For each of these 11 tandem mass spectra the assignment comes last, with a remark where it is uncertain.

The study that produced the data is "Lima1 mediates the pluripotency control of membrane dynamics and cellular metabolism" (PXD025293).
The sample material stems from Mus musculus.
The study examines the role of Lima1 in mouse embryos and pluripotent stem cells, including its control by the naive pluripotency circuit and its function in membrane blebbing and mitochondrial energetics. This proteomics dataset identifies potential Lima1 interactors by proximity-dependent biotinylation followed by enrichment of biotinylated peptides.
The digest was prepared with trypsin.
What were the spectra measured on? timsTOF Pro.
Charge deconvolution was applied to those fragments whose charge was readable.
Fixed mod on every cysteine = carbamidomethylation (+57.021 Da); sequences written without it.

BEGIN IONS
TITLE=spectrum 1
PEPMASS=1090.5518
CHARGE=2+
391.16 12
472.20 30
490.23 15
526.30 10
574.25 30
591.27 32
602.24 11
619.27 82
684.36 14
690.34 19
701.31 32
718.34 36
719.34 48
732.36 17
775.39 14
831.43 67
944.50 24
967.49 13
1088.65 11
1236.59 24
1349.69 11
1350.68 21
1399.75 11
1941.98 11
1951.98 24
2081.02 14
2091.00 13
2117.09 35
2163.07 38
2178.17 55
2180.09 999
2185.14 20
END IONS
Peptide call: VEENFVILFSDLTM[Oxidation]HELK
Estimated probability: 0.90
Other contenders: n/a
Mods: oxidation on M14
Mass error: +0.9 ppm
Backbone bonds with an ion: 8 of 17
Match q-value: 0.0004
Observed mass: 2179.089 Da
Order not shown by the fragments: E3-N4, F9-M14, H15-K18
Fragment matches: 2180.09 precursor, 619.27 b5, 831.43 b7, 718.34 b6, 701.31 b6-NH3, 591.27 a5, 472.20 b4, 944.50 b8, 1236.59 y10, 1951.98 y16, 690.34 a6, 490.23 ENFV internal, 2081.02 y17, 967.49 y16-H2O^2+, 391.16 ENF internal, 602.24 b5-NH3, 1349.69 y11, 526.30 y4

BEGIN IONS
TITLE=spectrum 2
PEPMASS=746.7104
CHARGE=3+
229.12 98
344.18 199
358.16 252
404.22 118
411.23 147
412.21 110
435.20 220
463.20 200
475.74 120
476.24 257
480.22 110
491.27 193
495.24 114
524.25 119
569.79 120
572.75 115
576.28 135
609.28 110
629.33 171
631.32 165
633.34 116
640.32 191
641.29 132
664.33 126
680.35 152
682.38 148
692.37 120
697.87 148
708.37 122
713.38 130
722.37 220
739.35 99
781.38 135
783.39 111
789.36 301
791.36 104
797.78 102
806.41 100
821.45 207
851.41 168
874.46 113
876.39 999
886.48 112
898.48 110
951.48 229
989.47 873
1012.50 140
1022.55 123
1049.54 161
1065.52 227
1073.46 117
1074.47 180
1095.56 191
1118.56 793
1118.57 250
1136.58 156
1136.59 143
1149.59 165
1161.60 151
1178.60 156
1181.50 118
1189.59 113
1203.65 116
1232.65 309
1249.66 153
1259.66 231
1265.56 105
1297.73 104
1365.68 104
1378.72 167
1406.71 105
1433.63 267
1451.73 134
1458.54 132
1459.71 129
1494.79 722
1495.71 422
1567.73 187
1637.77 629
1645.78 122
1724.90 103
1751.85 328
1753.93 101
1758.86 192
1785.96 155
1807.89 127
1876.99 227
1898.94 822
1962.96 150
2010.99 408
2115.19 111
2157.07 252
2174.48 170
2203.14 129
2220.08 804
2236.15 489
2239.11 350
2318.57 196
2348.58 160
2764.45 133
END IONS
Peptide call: M[Oxidation]VAVHPAEVVSILSCFTFSK
Estimated probability: 0.90
Other contenders: n/a
Mods: oxidation on M1
Mass error: -5.8 ppm
Backbone bonds with an ion: 8 of 19
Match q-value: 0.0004
Observed mass: 2237.109 Da
Order not shown by the fragments: M1-E8, F16-K20
Fragment matches: 876.39 y7, 989.47 y8, 1118.56 b11-H2O, 789.36 y6, 435.20 HPAE internal, 629.33 y5, 851.41 b8, 1049.54 b10, 1136.58 b11, 1249.66 b12, 475.74 b9^2+, 1189.59 y10, 886.48 b9-CH4SO

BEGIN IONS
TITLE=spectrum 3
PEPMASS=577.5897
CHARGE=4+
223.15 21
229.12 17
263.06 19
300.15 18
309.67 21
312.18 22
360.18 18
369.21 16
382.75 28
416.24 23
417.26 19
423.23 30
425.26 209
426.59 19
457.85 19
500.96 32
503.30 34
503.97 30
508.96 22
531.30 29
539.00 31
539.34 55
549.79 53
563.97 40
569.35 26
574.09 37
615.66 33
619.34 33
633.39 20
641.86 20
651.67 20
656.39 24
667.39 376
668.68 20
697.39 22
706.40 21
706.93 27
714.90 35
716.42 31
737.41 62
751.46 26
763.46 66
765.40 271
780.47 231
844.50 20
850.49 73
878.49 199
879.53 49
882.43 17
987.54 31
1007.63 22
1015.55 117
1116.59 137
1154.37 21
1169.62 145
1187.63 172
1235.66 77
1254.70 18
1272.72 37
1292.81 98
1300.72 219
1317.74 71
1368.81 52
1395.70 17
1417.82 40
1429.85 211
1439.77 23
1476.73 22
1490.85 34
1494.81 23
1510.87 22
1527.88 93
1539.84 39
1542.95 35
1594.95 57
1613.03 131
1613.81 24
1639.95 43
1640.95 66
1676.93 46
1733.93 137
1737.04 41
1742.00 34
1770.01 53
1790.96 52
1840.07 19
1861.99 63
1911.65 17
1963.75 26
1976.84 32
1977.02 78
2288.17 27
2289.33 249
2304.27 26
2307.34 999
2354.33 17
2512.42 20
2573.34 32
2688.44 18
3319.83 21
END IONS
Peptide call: RIFNSFLHTALKVLEILHR
Estimated probability: 0.99
Other contenders: n/a
Mods: none
Mass error: -3.4 ppm
Backbone bonds with an ion: 15 of 18
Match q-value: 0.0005
Observed mass: 2306.330 Da
Order not shown by the fragments: R1-F3, H18-R19
Fragment matches: 2307.34 precursor, 667.39 y5, 765.40 b6, 780.47 y6, 1300.72 b11, 1429.85 y12, 425.26 y3, 878.49 b7, 1187.63 b10, 1169.62 b10-H2O, 1116.59 b9, 1015.55 b8, 1292.81 y11, 1527.88 b13, 850.49 a7, 763.46 y6-NH3, 1640.95 b14, 737.41 a6, 1770.01 b15, 549.79 b9-H2O^2+, 879.53 y7, 1272.72 a11, 714.90 b12^2+, 1542.95 y13, 1742.00 a15, 987.54 a8, 423.23 LHTA internal, 531.30 b4, 706.93 y12-NH3^2+, 1510.87 b13-NH3, 312.18 y2, 1007.63 y8, 706.40 b12-NH3^2+, 309.67 b5^2+, 641.86 b11-H2O^2+, 417.26 b3

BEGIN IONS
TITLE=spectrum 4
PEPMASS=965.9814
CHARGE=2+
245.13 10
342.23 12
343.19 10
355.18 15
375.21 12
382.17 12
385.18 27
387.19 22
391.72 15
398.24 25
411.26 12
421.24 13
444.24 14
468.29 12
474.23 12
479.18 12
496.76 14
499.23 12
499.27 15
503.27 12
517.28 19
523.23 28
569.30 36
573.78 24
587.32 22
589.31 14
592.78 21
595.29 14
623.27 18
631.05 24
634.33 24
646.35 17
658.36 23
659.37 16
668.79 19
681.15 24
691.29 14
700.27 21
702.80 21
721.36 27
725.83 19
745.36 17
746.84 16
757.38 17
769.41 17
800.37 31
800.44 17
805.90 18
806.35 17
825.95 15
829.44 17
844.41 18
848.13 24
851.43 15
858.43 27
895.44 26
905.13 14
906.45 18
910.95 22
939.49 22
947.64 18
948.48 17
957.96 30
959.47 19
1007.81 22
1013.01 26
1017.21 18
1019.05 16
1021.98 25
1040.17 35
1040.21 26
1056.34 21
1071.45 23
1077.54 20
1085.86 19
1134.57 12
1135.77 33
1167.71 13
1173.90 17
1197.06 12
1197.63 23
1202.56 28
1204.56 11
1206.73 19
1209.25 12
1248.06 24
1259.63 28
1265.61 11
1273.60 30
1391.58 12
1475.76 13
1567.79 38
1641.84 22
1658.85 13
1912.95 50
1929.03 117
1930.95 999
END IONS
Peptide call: AATVMLAAGWTHSSPAGFR
Estimated probability: 0.90
Other contenders: n/a
Mods: none
Mass error: -1.9 ppm
Backbone bonds with an ion: 10 of 18
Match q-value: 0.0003
Observed mass: 1929.948 Da
Order not shown by the fragments: A1-T3, G9-W10, S14-R19
Fragment matches: 1930.95 precursor, 569.30 b6-H2O, 1273.60 y12, 1202.56 y11, 858.43 y8, 721.36 y7, 634.33 y6, 658.36 b7, 587.32 b6, 592.78 y11-H2O^2+, 959.47 y9, 844.41 y16^2+, 474.23 b5, 343.19 b4

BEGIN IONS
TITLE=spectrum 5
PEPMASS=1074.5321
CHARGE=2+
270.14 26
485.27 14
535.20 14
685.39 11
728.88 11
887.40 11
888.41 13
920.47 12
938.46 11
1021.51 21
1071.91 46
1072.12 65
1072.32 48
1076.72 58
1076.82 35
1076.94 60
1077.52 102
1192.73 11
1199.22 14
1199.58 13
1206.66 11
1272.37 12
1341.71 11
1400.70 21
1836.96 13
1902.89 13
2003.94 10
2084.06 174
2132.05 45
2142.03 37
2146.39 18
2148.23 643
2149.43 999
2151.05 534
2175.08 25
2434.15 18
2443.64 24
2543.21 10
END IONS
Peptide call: YM[Oxidation]HSGPVVAM[Oxidation]VWEGLNVVK
Estimated probability: 0.60
Other contenders: n/a
Observed mass: 2147.050 Da
Fragment matches: 535.20 b4, 1902.89 b17, 887.40 b8

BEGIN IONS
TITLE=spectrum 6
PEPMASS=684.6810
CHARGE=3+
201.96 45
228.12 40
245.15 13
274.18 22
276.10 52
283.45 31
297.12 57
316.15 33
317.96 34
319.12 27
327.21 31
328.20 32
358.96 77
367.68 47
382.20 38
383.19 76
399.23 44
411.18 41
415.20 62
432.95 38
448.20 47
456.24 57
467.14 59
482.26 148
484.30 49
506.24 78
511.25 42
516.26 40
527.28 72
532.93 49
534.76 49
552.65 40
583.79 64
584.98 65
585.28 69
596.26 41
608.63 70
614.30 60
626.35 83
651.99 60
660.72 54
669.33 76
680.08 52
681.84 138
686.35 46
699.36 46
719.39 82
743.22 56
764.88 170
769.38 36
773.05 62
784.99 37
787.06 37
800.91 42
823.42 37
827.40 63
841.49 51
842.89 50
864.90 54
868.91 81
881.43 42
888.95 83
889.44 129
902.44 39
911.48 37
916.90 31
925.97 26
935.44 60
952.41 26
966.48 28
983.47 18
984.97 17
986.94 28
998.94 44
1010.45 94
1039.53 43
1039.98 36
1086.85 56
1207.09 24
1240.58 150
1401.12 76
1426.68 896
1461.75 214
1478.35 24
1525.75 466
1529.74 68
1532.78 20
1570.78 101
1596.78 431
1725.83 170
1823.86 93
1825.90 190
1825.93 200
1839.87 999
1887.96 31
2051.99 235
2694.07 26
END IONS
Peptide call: VLNEAVGAM[Oxidation]M[Oxidation]YHTITLTR
Estimated probability: 0.90
Other contenders: n/a
Mods: oxidation on M9 and oxidation on M10
Mass error: +1.6 ppm
Backbone bonds with an ion: 7 of 17
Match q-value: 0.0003
Observed mass: 2051.021 Da
Order not shown by the fragments: V1-L2, G7-Y11, H12-L16, T17-R18
Fragment matches: 1839.87 y16, 1426.68 y12, 1525.75 y13, 1596.78 y14, 1461.75 y13-CH4SO, 1725.83 y15, 888.95 b16^2+, 626.35 b6, 527.28 b5, 456.24 b4, 841.49 y7, 327.21 b3, 1532.78 y14-CH4SO

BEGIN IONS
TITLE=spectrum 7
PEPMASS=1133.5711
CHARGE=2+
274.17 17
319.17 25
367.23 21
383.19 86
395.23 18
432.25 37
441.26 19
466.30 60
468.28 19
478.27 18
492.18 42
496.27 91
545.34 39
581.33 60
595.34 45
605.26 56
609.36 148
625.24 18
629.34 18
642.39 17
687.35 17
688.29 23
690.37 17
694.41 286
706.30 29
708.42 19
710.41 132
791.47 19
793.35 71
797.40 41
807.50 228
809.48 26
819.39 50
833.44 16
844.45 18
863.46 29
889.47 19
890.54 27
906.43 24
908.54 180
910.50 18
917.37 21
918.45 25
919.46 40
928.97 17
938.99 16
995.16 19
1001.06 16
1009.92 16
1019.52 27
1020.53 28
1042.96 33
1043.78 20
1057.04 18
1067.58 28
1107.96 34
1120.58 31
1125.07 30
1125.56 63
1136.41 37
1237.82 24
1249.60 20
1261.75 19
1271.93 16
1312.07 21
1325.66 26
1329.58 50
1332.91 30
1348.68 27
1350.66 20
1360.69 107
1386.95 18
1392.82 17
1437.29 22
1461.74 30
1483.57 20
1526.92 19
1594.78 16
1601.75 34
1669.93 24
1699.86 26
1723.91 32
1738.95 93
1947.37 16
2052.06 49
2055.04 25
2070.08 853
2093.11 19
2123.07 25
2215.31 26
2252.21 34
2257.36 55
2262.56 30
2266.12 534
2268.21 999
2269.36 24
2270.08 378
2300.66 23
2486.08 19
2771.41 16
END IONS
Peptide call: TM[Oxidation]QDITLVVETLLQQM[Oxidation]QDK
Estimated probability: 0.90
Other contenders: n/a
Mods: oxidation on M2 and oxidation on M16
Mass error: +1.9 ppm
Backbone bonds with an ion: 9 of 18
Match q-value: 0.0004
Observed mass: 2265.128 Da
Order not shown by the fragments: T1-D4, E10-T11, Q14-K19
Fragment matches: 2266.12 precursor, 1360.69 b12, 793.35 y6, 605.26 b5, 819.39 b7, 492.18 b4, 1125.07 precursor-NH3^2+, 706.30 b6, 1020.53 y8 13C, 1019.52 y8, 1348.68 y11, 918.45 b8, 906.43 y7, 688.29 b6-H2O, 1249.60 y10

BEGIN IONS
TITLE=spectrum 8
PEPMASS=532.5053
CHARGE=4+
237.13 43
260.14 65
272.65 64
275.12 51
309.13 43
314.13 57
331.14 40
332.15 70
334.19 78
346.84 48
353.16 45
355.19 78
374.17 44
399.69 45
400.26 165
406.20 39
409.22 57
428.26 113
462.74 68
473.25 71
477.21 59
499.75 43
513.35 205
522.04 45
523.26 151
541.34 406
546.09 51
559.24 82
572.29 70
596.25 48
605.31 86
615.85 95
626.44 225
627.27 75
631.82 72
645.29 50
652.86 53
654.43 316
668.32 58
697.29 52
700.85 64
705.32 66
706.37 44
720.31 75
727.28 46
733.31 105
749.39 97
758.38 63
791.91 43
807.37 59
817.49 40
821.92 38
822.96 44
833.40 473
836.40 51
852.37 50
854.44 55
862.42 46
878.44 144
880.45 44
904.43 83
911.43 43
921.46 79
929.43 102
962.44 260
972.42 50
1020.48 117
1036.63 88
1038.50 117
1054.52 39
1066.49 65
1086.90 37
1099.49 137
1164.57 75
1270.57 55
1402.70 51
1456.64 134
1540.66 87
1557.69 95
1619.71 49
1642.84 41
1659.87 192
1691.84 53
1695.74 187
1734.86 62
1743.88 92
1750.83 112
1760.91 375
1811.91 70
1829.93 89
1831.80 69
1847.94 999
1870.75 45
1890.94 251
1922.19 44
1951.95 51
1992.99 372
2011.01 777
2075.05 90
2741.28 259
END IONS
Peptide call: VPVHHTWGNHEFYNFSR
Estimated probability: 0.99
Other contenders: n/a
Mods: none
Mass error: +2.3 ppm
Backbone bonds with an ion: 9 of 16
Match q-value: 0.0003
Observed mass: 2125.992 Da
Order not shown by the fragments: V1-V3, G8-N9, F12-Y13, F15-R17
Fragment matches: 833.40 y6, 962.44 y7, 523.26 y4, 1099.49 y8, 1456.64 y11, 1557.69 y12, 1540.66 y12-NH3, 627.27 y10-NH3^2+, 720.31 y11-NH3^2+, 1831.80 y14, 668.32 y5-H2O, 409.22 y3, 1270.57 y10

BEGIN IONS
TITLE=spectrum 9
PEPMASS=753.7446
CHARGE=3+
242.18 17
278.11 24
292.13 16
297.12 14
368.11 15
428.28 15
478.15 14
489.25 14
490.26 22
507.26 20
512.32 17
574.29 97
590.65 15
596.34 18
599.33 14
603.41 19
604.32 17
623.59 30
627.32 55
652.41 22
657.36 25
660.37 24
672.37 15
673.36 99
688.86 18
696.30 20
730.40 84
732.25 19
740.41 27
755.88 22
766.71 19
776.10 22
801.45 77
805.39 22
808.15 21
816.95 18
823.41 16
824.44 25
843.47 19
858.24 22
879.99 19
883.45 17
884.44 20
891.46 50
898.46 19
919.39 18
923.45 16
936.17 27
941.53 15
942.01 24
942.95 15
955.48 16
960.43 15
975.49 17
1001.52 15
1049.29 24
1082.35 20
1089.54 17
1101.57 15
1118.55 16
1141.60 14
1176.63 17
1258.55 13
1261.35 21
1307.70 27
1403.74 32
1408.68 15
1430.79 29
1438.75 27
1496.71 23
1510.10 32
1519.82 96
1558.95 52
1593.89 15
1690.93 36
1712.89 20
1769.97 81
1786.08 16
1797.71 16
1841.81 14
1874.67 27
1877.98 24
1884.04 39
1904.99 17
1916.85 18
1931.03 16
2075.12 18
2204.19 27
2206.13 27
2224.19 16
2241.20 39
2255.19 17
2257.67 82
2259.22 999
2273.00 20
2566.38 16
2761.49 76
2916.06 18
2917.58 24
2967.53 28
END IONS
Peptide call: GGYVLHIGTIYGNLKVGDQVR
Estimated probability: 0.90
Other contenders: n/a
Mods: none
Mass error: -2.3 ppm
Backbone bonds with an ion: 9 of 20
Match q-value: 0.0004
Observed mass: 2258.212 Da
Order not shown by the fragments: G1-Y3, G8-T9, I10-L14, G17-R21
Fragment matches: 2259.22 precursor, 673.36 y6, 574.29 y5, 1519.82 y14, 1769.97 y16, 801.45 y7, 627.32 b6, 740.41 b7, 278.11 b3, 942.01 y17^2+, 490.26 b5, 898.46 b9, 843.47 b16^2+, 816.95 y15^2+, 672.37 y12-H2O^2+, 599.33 a6

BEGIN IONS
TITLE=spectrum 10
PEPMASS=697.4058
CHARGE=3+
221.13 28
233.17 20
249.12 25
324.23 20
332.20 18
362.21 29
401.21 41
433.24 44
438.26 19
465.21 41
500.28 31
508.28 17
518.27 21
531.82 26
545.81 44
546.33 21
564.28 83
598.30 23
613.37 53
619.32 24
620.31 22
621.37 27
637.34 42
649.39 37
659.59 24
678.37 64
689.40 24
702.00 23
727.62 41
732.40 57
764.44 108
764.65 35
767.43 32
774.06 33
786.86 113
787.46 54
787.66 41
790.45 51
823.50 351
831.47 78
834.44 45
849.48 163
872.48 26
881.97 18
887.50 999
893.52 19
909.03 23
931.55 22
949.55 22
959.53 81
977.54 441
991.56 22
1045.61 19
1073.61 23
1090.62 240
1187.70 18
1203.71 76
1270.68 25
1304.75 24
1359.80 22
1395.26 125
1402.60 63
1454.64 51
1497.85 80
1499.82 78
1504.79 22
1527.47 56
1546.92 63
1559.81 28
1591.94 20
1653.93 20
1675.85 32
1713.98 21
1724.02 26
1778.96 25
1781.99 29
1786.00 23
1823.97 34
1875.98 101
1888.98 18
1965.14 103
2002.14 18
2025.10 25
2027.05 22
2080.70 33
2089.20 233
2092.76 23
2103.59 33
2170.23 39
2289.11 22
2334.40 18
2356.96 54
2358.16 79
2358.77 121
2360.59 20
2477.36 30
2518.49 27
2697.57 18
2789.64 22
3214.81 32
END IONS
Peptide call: EVLASHLVQLIPILVNGM[Oxidation]K
Estimated probability: 0.99
Other contenders: n/a
Mods: oxidation on M18
Mass error: -0.7 ppm
Backbone bonds with an ion: 8 of 18
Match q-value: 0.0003
Observed mass: 2089.196 Da
Order not shown by the fragments: E1-V2, L3-V8, N16-K19
Fragment matches: 887.50 y8, 977.54 b9, 823.50 y8-CH4SO, 1090.62 b10, 849.48 b8, 564.28 y5, 959.53 b9-H2O, 831.47 b8-H2O, 1203.71 b11, 732.40 b7-H2O, 787.46 y14-NH3^2+, 613.37 y6-CH4SO, 790.45 y7, 545.81 b10^2+, 465.21 y4, 401.21 y4-CH4SO, 500.28 y5-CH4SO, 621.37 y11^2+, 619.32 b6-H2O, 949.55 a9, 931.55 y17^2+, 324.23 LIP internal

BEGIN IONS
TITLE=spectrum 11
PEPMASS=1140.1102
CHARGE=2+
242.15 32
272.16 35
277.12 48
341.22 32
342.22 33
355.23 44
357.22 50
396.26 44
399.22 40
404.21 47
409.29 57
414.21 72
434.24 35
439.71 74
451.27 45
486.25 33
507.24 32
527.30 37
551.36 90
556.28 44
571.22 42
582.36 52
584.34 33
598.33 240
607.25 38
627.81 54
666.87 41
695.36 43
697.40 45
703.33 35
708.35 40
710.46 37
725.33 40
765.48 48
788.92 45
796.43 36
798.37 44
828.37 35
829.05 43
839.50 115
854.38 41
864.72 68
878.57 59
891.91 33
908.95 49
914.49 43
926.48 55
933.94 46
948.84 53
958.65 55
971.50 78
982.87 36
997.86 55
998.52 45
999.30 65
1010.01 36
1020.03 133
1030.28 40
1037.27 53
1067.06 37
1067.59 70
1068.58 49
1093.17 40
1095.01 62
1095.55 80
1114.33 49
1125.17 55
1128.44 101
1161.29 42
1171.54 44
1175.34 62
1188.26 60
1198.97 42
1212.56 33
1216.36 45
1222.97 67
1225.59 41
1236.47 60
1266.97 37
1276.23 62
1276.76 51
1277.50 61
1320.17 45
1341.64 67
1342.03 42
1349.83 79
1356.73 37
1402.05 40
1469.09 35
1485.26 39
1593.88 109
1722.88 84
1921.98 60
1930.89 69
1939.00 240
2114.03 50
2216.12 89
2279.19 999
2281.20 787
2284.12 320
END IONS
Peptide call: LQVPLTLLESCEQAVLFYR
Estimated probability: 0.90
Other contenders: n/a
Mods: only the fixed ones
Mass error: +1.2 ppm
Backbone bonds with an ion: 7 of 18
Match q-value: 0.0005
Observed mass: 2278.206 Da
Order not shown by the fragments: L1-Q2, P4-L5, T6-L7, E9-A14, L16-R19
Fragment matches: 2279.19 precursor, 598.33 y4, 1939.00 y16, 551.36 b5, 1921.98 y16-NH3, 878.57 b8, 627.81 y10-H2O^2+, 765.48 b7, 697.40 y5, 242.15 b2, 341.22 b3